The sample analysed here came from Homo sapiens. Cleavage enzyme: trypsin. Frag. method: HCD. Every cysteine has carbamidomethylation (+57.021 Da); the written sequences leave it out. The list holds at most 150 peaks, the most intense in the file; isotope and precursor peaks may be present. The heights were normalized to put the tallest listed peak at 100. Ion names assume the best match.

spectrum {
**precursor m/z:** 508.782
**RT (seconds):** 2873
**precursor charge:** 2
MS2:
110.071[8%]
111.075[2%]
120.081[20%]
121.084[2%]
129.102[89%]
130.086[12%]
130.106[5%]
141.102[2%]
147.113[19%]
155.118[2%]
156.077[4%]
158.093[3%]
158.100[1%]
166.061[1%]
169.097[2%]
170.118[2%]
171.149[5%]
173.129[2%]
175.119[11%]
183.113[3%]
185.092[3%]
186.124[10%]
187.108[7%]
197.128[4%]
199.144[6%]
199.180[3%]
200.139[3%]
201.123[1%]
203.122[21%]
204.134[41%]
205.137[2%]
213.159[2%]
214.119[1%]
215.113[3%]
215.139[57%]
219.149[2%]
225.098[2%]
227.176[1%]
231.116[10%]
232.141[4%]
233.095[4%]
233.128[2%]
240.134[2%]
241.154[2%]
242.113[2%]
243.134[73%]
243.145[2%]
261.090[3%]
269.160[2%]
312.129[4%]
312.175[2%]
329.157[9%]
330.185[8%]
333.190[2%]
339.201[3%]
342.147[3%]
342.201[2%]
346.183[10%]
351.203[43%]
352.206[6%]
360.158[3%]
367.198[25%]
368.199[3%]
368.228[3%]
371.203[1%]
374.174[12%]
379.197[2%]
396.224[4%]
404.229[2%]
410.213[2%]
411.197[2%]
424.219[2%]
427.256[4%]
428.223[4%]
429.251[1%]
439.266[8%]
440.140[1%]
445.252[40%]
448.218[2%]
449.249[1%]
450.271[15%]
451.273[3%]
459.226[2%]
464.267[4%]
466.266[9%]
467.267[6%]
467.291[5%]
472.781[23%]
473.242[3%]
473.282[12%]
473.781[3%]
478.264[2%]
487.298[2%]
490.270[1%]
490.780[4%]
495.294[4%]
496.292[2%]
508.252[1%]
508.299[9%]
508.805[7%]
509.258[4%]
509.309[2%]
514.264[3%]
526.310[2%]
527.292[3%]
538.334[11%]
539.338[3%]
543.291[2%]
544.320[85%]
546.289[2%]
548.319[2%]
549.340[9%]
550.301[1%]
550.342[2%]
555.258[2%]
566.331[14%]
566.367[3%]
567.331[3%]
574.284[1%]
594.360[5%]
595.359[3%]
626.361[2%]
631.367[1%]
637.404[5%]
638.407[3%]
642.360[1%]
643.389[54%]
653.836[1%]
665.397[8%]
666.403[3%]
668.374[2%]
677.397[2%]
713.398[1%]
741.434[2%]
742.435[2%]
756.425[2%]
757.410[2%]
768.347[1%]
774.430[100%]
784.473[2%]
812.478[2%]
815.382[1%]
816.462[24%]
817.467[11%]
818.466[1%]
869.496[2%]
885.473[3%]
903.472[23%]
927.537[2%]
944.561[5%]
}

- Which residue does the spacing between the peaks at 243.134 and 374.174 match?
  That is a gap of 131.040, so it matches methionine (M) (residue mass 131.040).

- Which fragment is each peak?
  y1-NH3: 158.093
internal VV-CO: 171.149
y1: 175.119
internal VN-CO: 186.124
internal VV: 199.144
internal MV-CO: 203.122
internal VN: 214.119
y2-NH3: 215.113
a2: 215.139
internal MV: 231.116
y2: 232.141
internal EM-CO: 233.095
b2: 243.134
internal EM: 261.090
y3-NH3: 329.157
internal MVV: 330.185
internal EMV-H2O: 342.147
y3: 346.183
internal EMV: 360.158
b3: 374.174
y4-NH3: 428.223
internal MVVV: 429.251
y4: 445.252
internal EMVV: 459.226
b4: 473.242
y5-NH3: 527.292
y5: 544.320
y6-NH3: 626.361
y6: 643.389
y7-NH3: 757.410
y7: 774.430
y8: 903.472

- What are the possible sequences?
  LEMVVVNGR, probability 99%

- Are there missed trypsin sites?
  No.

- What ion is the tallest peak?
  m/z: 774.430 | Ion: y7 | Description: the last 7 residues (MVVVNGR), charge 1+

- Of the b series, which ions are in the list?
  b2, b3 and b4.

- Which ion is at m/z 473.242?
  The ion observed at m/z 473.242 is b4. It represents the first 4 residues (LEMV), charge 1+.